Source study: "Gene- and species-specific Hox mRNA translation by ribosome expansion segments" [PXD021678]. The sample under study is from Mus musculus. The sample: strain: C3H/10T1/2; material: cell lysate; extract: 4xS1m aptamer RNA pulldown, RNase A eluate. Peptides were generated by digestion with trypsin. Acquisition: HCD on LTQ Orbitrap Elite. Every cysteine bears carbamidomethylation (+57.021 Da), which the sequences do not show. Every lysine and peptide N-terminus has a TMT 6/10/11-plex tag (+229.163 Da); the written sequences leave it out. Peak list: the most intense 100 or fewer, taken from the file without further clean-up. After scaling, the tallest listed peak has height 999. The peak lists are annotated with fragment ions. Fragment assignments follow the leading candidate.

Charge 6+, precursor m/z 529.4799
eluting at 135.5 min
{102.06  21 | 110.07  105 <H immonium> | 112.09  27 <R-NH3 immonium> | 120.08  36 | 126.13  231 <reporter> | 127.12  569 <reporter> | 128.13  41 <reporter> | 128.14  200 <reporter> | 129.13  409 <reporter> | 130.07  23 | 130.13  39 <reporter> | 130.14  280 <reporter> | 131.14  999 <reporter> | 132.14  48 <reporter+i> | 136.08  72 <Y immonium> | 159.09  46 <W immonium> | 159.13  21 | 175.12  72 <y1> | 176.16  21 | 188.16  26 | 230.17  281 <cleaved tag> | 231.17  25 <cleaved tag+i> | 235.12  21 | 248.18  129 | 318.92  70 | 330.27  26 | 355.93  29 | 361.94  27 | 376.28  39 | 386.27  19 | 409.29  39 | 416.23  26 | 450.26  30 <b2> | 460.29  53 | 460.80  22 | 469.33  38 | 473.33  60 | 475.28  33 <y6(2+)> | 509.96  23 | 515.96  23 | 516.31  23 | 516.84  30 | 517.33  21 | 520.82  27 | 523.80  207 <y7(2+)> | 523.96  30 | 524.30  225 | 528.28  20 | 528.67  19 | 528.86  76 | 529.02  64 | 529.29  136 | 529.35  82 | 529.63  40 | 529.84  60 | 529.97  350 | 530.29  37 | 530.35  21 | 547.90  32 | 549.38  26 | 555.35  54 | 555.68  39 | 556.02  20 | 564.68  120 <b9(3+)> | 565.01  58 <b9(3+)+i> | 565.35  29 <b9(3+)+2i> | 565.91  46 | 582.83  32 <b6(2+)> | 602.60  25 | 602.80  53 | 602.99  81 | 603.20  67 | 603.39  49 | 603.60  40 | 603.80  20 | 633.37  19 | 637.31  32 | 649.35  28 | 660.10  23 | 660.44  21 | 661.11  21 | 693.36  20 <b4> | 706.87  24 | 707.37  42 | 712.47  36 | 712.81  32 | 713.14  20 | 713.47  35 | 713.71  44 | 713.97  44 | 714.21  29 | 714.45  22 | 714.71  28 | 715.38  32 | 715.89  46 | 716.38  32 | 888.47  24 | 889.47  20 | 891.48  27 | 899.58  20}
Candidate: GYWGNKIGKPHTVPCKVTGR
ID confidence: 99%
PTMs: only the fixed ones | Elemental formula: C133[13C]16H239N35[15N]4O34S | Backbone bonds with an ion: 7 of 19 | Protein's organism: Mus musculus